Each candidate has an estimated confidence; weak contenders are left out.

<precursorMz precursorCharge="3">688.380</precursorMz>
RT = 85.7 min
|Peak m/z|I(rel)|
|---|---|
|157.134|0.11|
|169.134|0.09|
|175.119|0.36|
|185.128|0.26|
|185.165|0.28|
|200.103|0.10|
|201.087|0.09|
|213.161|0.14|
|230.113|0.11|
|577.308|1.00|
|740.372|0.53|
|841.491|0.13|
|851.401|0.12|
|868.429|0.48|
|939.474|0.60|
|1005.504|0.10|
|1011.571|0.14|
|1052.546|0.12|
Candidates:
  VLTQLTGQVALAQYPSFAR (good)
Mods: none; Monoisotopic mass: 2062.1211 Da; Share of listed intensity explained: 94%; Bonds covered: 8 of 18; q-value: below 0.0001; Protein: Heat-inducible transcription repressor HrcA (hrcA, A0AAJ5VDX5); Residues: 112-130; Neutral mass: 2062.118 Da; Order not fixed by the main ion series: V1-L2, T3-Q8, V9-A10, P15-A18
Annotated peaks:
* 157.134 = int AL-CO
* 175.119 = y1
* 185.128 = int AL
* 185.165 = a2
* 200.103 = int AQ
* 213.161 = b2
* 230.113 = int TQ
* 577.308 = y5
* 740.372 = y6
* 841.491 = b8
* 851.401 = y7-NH3
* 868.429 = y7
* 939.474 = y8
* 1011.571 = b10
* 1052.546 = y9

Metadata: The sample comes from Microbacterium sp. The study examines the proteome of Microbacterium sp. HG3 exposed to 10 µM uranyl nitrate compared with unexposed control cultures. Samples were taken 30 min, 4 h and 24 h after exposure, and spectra were searched against a protein database derived from the strain's complete genome. Sample details: strain: HG3. For digestion, trypsin was used. Instrument of acquisition: Q Exactive HF.